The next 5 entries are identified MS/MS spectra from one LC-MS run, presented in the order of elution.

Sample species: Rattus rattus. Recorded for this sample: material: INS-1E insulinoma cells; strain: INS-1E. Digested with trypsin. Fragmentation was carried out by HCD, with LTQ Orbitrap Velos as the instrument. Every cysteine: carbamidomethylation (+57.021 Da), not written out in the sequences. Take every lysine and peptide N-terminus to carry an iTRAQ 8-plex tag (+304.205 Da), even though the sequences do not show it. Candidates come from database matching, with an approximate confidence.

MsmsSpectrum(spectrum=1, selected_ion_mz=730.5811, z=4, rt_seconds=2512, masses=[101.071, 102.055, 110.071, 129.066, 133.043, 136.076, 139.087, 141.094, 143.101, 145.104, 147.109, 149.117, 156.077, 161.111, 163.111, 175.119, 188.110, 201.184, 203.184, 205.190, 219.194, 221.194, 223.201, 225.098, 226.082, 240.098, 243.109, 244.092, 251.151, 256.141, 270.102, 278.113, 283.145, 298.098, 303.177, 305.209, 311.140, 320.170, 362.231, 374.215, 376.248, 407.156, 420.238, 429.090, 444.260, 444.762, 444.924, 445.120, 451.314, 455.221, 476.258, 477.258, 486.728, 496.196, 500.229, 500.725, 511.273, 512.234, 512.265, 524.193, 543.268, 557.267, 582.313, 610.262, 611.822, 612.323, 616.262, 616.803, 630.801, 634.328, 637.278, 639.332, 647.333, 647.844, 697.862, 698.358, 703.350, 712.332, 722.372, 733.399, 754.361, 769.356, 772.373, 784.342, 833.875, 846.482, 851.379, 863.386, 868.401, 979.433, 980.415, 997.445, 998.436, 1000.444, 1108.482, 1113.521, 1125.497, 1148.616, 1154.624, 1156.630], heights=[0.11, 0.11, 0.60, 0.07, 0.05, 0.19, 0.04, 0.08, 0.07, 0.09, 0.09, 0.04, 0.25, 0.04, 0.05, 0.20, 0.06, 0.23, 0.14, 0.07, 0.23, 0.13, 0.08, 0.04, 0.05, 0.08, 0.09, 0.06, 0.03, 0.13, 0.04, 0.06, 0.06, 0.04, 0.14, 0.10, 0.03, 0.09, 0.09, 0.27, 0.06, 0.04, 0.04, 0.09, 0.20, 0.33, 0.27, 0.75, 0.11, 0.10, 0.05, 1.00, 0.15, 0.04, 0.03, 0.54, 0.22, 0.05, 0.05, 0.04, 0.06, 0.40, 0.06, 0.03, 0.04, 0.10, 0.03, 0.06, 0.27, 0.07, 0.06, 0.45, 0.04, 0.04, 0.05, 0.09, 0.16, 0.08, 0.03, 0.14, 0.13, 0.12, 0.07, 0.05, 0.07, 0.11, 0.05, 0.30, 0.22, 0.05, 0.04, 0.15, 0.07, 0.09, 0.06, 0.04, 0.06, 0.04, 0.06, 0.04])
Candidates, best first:
#1 GDPECHLFYNEQQENDGAHAQR, probability 99%
Elemental formula: C115[13C]7H179N38[15N]O43S | Theoretical neutral mass: 2918.2945 Da | Share of listed intensity explained: 58%
What each peak is:
101.071 Imm-Q
102.055 Imm-E
110.071 Imm-H
129.066 internal GA
133.043 Imm-C(cam)
136.076 Imm-Y
175.119 y1
226.082 internal NE-H2O
244.092 internal NE
251.151 internal HL
256.141 y4++
270.102 internal CH-CO
278.113 internal YN
283.145 y5-NH3++
298.098 internal CH
303.177 y2
305.209 cleaved tag
311.140 internal FY
320.170 y6++
362.231 b1
374.215 y3
407.156 internal YNE
477.258 b2
500.725 b6++
511.273 y4
524.193 internal PECH
557.267 b7++
582.313 y5
630.801 b8++
637.278 internal PECHL
639.332 y6
703.350 b4
712.332 b9++
754.361 y7
769.356 b10++
784.342 internal PECHLF
833.875 b11++
851.379 y8-NH3
863.386 b5
868.401 y8
979.433 y9-H2O
980.415 y9-NH3
997.445 y9
998.436 y9 iso1
1000.444 b6
1108.482 y10-NH3
1113.521 b7
1125.497 y10
Likely interfering peptide: AEEVLSTNASH, 2+, precursor 731.38. Ions: y1 156.077, y2 243.109, y6 616.262, b3 634.328, b4 733.399, b5 846.482, b8 1148.616

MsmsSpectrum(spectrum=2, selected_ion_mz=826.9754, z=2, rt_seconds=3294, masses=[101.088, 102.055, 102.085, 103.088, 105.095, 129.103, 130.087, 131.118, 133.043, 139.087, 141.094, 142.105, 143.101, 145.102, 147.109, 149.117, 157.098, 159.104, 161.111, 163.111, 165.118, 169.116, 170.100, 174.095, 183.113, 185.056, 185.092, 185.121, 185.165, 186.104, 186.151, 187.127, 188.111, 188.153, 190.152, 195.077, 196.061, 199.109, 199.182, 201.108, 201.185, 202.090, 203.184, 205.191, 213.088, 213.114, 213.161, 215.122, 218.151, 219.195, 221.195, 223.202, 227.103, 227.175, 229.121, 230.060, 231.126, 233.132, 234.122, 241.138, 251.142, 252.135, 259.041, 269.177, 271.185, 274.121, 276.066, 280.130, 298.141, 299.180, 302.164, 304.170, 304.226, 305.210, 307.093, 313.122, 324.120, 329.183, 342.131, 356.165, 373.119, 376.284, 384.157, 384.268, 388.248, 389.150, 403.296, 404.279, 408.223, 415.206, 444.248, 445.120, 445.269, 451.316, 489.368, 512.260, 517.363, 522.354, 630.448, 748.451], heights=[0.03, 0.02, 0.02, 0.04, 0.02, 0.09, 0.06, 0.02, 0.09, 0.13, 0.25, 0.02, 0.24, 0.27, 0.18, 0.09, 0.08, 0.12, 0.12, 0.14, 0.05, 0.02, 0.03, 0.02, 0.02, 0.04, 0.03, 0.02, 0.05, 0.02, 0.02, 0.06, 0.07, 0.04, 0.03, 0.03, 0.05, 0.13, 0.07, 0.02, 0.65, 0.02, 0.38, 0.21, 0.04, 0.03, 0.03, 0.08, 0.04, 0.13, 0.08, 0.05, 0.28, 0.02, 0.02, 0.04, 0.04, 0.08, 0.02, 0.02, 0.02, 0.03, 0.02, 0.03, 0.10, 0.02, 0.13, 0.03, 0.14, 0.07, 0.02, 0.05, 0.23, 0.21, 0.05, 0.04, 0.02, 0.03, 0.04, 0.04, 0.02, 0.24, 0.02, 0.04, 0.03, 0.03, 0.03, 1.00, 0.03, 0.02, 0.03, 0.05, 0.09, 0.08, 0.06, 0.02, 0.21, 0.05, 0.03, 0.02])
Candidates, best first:
#1 VLLCDPEAK, probability 99%
Elemental formula: C59[13C]14H125N17[15N]2O21S | Theoretical neutral mass: 1651.9429 Da | Share of listed intensity explained: 27%
What each peak is:
102.055 Imm-E
133.043 Imm-C(cam)
280.130 internal PEA-H2O
298.141 internal PEA
305.210 cleaved tag
324.120 internal DPE-H2O
342.131 internal DPE
373.119 internal CDP
376.284 a1
389.150 internal LCD
404.279 b1
451.316 y1
489.368 a2
512.260 y6++
517.363 b2
522.354 y2
630.448 b3
748.451 y4

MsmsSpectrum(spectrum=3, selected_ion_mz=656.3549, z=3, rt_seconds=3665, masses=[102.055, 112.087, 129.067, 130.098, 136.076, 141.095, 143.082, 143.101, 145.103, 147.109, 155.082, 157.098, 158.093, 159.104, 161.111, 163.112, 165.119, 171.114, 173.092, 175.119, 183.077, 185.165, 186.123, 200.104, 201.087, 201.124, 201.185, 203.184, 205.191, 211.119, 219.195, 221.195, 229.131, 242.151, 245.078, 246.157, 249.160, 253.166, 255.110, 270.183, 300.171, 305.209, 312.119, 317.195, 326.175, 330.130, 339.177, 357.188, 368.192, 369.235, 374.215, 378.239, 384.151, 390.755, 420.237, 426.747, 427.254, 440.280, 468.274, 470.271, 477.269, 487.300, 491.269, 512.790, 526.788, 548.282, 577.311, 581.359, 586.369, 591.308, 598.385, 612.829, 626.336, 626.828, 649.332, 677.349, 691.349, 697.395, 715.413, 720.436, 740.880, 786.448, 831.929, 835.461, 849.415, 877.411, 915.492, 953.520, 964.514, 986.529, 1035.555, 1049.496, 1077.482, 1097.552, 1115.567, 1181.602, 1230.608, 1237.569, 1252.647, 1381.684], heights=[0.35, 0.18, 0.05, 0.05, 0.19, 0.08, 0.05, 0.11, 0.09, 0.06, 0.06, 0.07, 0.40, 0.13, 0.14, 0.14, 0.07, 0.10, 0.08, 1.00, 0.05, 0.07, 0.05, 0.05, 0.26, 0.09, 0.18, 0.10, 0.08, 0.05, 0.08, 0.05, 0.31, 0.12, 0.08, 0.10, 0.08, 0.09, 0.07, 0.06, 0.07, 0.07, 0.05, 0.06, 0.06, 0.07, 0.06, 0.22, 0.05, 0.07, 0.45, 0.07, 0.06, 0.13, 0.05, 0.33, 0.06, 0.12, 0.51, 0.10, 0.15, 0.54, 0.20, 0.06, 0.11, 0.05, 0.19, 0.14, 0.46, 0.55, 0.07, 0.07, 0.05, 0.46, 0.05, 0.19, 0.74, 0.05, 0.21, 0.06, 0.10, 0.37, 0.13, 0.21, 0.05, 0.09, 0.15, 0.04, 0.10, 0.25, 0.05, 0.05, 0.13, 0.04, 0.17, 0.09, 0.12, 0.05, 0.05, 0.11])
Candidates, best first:
#1 YLRDEAEAEVLGAAR, probability 99%
Elemental formula: C78[13C]7H139N24[15N]O28 | Theoretical neutral mass: 1966.0427 Da | Share of listed intensity explained: 74%
What each peak is:
102.055 Imm-E
112.087 Imm-R-NH3
129.067 internal GA
136.076 Imm-Y
143.082 internal AA
158.093 y1-NH3
171.114 internal LG
173.092 internal EA-CO
175.119 y1
183.077 internal EA-H2O
200.104 internal GAA
201.087 internal EA
229.131 y2-NH3
242.151 internal LGA
245.078 internal DE
246.157 y2
270.183 internal VLG
300.171 y3-NH3
305.209 cleaved tag
312.119 internal EAE-H2O
317.195 y3
330.130 internal EAE
357.188 y4-NH3
369.235 b3++
374.215 y4
426.747 b4++
427.254 b4++ iso1
440.280 a1
468.274 b1
470.271 y5-NH3
487.300 y5
491.269 b5++
526.788 b6++
581.359 b2
586.369 y6
591.308 b7++
626.828 b8++
691.349 b9++
697.395 y7-H2O
715.413 y7
720.436 b3-NH3
740.880 b10++
786.448 y8
835.461 b4-NH3
915.492 y9
964.514 b5-NH3
986.529 y10
1035.555 b6-NH3
1097.552 y11-H2O
1115.567 y11
1181.602 b7
1230.608 y12
1252.647 b8
1381.684 b9

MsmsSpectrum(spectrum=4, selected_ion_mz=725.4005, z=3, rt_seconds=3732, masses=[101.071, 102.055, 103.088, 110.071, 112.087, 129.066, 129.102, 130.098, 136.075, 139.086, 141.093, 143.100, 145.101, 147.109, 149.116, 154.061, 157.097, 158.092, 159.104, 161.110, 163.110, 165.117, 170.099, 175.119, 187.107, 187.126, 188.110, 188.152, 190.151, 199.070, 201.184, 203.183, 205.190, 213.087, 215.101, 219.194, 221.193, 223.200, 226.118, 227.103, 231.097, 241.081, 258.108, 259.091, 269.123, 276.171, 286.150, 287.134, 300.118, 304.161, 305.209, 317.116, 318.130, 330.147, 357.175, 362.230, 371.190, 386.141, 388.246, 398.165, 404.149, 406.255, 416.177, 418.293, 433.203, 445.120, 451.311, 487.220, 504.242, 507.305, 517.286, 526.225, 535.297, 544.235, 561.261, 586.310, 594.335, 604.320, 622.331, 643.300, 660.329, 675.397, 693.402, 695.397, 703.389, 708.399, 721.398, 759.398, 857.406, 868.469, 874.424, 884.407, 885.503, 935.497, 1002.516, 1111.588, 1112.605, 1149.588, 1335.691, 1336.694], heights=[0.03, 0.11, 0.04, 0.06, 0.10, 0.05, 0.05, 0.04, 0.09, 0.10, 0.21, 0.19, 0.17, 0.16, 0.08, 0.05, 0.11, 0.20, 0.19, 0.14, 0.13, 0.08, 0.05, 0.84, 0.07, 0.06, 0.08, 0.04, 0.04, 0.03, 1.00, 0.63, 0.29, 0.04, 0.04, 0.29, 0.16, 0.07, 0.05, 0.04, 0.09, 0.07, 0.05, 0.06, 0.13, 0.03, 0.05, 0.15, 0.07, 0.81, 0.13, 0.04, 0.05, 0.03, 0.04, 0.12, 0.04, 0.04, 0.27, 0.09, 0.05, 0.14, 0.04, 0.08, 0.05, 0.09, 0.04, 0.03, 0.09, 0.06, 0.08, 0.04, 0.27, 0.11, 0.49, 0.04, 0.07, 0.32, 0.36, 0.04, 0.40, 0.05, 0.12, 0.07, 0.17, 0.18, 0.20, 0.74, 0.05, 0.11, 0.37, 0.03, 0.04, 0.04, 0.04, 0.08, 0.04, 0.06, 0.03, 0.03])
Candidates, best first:
#1 TESVFKDVVGAEER, probability 99%
Elemental formula: C81[13C]14H156N24[15N]2O31 | Theoretical neutral mass: 2173.1840 Da | Share of listed intensity explained: 54%
What each peak is:
101.071 internal GA-CO
102.055 Imm-E
112.087 Imm-R-NH3
129.066 internal GA
129.102 internal VG-CO
157.097 internal VG
158.092 y1-NH3
175.119 y1
187.107 internal SV
215.101 internal DV
231.097 internal EE-CO
241.081 internal EE-H2O
258.108 internal GAE
259.091 internal EE
286.150 y2-H2O
287.134 y2-NH3
304.161 y2
305.209 cleaved tag
357.175 internal VGAE
371.190 internal DVVG
406.255 b1
416.177 y3-NH3
433.203 y3
504.242 y4
507.305 a2
517.286 b2-H2O
535.297 b2
544.235 y5-NH3
561.261 y5
594.335 a3
604.320 b3-H2O
622.331 b3
643.300 y6-NH3
660.329 y6
693.402 a4
695.397 internal FKD
703.389 b4-H2O
708.399 b7++
721.398 b4
759.398 y7
868.469 b5
874.424 y8

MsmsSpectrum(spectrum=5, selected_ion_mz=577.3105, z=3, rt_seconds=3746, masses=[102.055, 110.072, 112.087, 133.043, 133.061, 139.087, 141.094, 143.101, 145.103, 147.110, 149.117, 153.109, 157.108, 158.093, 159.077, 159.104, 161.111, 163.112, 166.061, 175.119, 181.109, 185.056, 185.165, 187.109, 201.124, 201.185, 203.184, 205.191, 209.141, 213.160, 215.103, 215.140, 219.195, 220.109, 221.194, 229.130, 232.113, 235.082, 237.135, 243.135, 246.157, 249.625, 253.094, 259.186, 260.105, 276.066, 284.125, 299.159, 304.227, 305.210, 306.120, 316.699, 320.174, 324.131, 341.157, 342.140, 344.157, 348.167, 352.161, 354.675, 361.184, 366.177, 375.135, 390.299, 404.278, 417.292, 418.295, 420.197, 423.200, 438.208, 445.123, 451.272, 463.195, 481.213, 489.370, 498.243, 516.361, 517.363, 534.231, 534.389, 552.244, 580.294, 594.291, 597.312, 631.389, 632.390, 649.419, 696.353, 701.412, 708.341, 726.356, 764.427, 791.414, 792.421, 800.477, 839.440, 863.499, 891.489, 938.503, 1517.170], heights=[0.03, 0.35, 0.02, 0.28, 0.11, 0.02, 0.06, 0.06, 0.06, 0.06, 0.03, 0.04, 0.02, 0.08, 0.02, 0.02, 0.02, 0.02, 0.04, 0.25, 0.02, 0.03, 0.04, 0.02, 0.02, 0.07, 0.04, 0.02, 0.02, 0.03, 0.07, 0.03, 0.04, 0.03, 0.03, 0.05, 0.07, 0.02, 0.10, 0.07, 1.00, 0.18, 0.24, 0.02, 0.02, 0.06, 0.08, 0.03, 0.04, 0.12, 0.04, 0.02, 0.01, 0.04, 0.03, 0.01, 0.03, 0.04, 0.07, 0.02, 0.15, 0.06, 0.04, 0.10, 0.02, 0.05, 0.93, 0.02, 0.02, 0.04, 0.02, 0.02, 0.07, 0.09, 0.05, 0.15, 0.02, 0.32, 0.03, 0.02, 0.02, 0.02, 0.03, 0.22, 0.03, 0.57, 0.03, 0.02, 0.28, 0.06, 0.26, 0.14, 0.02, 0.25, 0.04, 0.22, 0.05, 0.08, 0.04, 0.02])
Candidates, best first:
#1 LVDCVIEVHDAR, probability 99%
Elemental formula: C67[13C]7H124N21[15N]O23S | Theoretical neutral mass: 1728.9136 Da | Share of listed intensity explained: 79%
What each peak is:
102.055 Imm-E
110.072 Imm-H
112.087 Imm-R-NH3
133.043 Imm-C(cam)
157.108 y1-H2O
158.093 y1-NH3
175.119 y1
185.165 internal VI-CO
187.109 internal VD-CO
209.141 internal VH-CO
213.160 internal VI
215.103 internal VD
215.140 internal IE-CO
229.130 y2-NH3
232.113 internal CV-CO
237.135 internal VH
243.135 internal IE
246.157 y2
249.625 y4++
253.094 internal HD
260.105 internal CV
276.066 internal DC
299.159 y5++
305.210 cleaved tag
324.131 internal HDA
344.157 y3-NH3
348.167 internal EVH-H2O
352.161 internal VHD
354.675 y6-H2O++
361.184 y3
366.177 internal EVH
375.135 internal VDC
390.299 a1
418.295 b1
423.200 internal VHDA
481.213 y4-NH3
489.370 a2
498.243 y4
517.363 b2
597.312 y5
632.390 b3
708.341 y6-H2O
726.356 y6
764.427 a4
792.421 b4
839.440 y7
863.499 a5
891.489 b5
938.503 y8